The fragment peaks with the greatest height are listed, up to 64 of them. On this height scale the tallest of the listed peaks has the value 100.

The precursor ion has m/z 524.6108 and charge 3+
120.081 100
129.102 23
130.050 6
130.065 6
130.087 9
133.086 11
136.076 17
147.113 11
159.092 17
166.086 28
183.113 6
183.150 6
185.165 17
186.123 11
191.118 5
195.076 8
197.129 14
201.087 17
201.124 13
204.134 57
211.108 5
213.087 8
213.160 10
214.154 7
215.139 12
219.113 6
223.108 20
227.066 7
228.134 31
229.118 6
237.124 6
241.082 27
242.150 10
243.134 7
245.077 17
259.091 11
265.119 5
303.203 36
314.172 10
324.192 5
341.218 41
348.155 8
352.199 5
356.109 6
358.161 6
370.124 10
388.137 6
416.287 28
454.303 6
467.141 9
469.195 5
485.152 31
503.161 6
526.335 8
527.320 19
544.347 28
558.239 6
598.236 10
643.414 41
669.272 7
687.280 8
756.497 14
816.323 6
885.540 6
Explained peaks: y1-18 129.102; y1-17 130.087; y1 147.113; y2-18 186.123; y2 204.134; b2-18 241.082; b2 259.091; y3 303.203; int LAE 314.172; int IVQ 341.218; int EDL 358.161; b3-18 370.124; b3 388.137; y4 416.287; int IVQL 454.303; b4-18 485.152; b4 503.161; y5-17 527.320; y5 544.347; b5-18 598.236; y6 643.414; b6-18 669.272; b6 687.280; y7 756.497; b7 816.323; y8 885.540
Match: EEEDLAEIVQLVGK
Confidence: very strong
Competing matches: none in contention
Modified residues: none
Monoisotopic mass: 1570.8090 Da
Intensity explained: 49%
Cleavages seen: 11 of 13
From protein: V-type proton ATPase catalytic subunit A (Atp6v1a, P50516)
Residues: 485-498
Precursor neutral mass: 1570.811 Da
Cleavage: one end was not made by the enzyme

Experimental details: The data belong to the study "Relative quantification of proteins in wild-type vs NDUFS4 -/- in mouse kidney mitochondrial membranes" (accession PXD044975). Sample origin: Mus musculus. Recorded for this sample: material: kidney mitochondrial membranes; genotype: wild type; health: healthy; time: age 4-5 weeks. The protease here was trypsin. Fragmentation: HCD; instrument: Q Exactive HF.